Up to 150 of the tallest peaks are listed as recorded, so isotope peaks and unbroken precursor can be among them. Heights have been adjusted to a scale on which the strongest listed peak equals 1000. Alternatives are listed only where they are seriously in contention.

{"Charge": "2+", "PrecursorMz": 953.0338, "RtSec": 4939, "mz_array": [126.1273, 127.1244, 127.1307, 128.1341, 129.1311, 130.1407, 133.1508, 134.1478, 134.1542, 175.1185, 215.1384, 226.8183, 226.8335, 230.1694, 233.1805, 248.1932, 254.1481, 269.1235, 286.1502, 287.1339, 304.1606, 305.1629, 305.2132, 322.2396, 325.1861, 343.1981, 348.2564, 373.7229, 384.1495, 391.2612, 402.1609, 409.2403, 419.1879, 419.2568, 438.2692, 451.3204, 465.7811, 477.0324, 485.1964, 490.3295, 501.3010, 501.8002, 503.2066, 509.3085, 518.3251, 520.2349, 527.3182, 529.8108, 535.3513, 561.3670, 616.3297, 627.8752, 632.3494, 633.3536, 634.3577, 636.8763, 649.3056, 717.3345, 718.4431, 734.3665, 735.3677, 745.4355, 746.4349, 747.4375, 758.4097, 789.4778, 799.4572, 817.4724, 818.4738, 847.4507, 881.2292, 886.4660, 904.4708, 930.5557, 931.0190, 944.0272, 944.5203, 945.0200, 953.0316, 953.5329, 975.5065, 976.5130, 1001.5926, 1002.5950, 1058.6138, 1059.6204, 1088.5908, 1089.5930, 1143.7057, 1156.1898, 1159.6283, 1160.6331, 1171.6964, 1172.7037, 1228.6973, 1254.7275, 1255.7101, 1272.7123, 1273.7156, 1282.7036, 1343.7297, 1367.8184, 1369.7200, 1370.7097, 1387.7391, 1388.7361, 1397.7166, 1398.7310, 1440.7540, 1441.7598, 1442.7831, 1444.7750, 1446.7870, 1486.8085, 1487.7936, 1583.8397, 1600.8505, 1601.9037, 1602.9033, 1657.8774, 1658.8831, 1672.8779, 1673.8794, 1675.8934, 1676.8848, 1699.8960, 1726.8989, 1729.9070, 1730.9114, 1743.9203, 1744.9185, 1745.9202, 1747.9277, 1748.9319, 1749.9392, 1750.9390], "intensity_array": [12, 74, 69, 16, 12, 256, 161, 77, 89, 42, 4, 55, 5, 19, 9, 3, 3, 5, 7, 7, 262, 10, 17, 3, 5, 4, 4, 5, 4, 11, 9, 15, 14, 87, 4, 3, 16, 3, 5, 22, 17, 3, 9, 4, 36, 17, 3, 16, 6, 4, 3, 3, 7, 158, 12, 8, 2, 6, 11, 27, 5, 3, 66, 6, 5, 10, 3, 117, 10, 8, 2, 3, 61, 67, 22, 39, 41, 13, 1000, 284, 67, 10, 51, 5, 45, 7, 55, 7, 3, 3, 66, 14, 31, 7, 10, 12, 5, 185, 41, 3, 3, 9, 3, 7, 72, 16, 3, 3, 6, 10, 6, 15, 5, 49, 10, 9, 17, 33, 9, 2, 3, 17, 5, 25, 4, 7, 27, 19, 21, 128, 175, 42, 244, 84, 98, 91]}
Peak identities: 175.1185 (y1+) | 304.1606 (y2+) | 419.1879 (y3+) | 520.2349 (y4+) | 734.3665 (y6+) | 847.4507 (y7+) | 904.4708 (y8+) | 975.5065 (y9+) | 1088.5908 (y10+) | 1159.6283 (y11+) | 1272.7123 (y12+) | 1387.7391 (y13+) | 1486.8085 (y14+) | 419.2568 (b1+) | 518.3251 (b2+) | 633.3536 (b3+) | 746.4349 (b4+) | 817.4724 (b5+) | 930.5557 (b6+) | 1001.5926 (b7+) | 1058.6138 (b8+) | 1171.6964 (b9+) | 1601.9037 (b13+) | 286.1502 (y2-H2O+) | 287.1339 (y2-NH3+) | 402.1609 (y3-NH3+) | 503.2066 (y4-NH3+) | 717.3345 (y6-NH3+) | 886.4660 (y8-H2O+) | 1369.7200 (y13-H2O+) | 1370.7097 (y13-NH3+) | 501.3010 (b2-NH3+) | 616.3297 (b3-NH3+) | 799.4572 (b5-H2O+) | 1254.7275 (b10-H2O+) | 1255.7101 (b10-NH3+) | 1367.8184 (b11-H2O+) | 391.2612 (a1+) | 490.3295 (a2+) | 718.4431 (a4+) | 789.4778 (a5+) | 1143.7057 (a9+) | 944.0272 (p-H2O++) | 953.0316 (p++) | 215.1384 (int(IT)) | 343.1981 (int(AGIT)) | 305.2132 (whole tag) | 126.1273 (reporter) | 127.1244 (reporter) | 127.1307 (reporter) | 128.1341 (reporter) | 129.1311 (reporter) | 130.1407 (reporter) | 133.1508 (reporter) | 134.1478 (reporter) | 134.1542 (reporter) | 305.1629 (y2+ M+1) | 634.3577 (b3+ M+1) | 735.3677 (y6+ M+1) | 747.4375 (b4+ M+1) | 818.4738 (b5+ M+1) | 953.5329 (p++ M+1) | 976.5130 (y9+ M+1) | 1002.5950 (b7+ M+1) | 1059.6204 (b8+ M+1) | 1089.5930 (y10+ M+1) | 1160.6331 (y11+ M+1) | 1172.7037 (b9+ M+1) | 1273.7156 (y12+ M+1) | 1388.7361 (y13+ M+1) | 1602.9033 (b13+ M+1)
Match: [+304.2071]-NVDLALAGITITDER (prob. 99%)
Elemental formula: C76[13C]7H142N20[15N]2O28
Calculated monoisotopic mass: 1904.0539 Da
Intensity explained: 74%
Bonds covered: 13 of 14
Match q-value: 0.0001

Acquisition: The protease used was trypsin. Data acquired on Orbitrap Fusion Lumos.